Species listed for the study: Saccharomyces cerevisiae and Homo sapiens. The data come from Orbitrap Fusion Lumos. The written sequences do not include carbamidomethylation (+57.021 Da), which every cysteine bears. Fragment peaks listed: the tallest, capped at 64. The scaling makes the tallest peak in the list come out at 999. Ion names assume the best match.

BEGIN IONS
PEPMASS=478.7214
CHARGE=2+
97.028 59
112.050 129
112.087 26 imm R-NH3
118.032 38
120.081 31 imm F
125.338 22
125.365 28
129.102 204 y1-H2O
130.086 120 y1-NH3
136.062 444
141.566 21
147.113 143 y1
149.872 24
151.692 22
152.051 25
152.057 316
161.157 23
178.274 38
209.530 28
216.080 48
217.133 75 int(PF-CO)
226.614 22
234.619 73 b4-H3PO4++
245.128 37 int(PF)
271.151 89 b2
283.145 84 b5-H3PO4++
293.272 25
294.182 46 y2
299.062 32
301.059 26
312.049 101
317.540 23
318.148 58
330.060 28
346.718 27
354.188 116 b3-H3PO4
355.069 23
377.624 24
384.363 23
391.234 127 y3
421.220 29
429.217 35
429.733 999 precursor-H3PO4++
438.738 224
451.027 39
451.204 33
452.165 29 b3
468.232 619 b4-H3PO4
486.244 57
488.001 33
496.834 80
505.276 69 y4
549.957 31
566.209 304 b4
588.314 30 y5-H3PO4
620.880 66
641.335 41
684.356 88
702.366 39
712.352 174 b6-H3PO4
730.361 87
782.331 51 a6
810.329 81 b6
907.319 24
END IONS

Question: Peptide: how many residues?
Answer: Peptide length = 7 residues.

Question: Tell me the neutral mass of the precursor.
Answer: 955.428 Da, found by subtracting 1.00728 from the m/z and multiplying the difference by 2.

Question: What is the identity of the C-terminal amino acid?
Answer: Residue: lysine (K).

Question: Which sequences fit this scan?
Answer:
1. RNT[Phospho]NPFK (prob. 99%)

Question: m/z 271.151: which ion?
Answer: m/z 271.151 represents b2, namely the first 2 residues (RN), charge 1+.

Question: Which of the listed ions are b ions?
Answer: b2, b3, b4 and b6.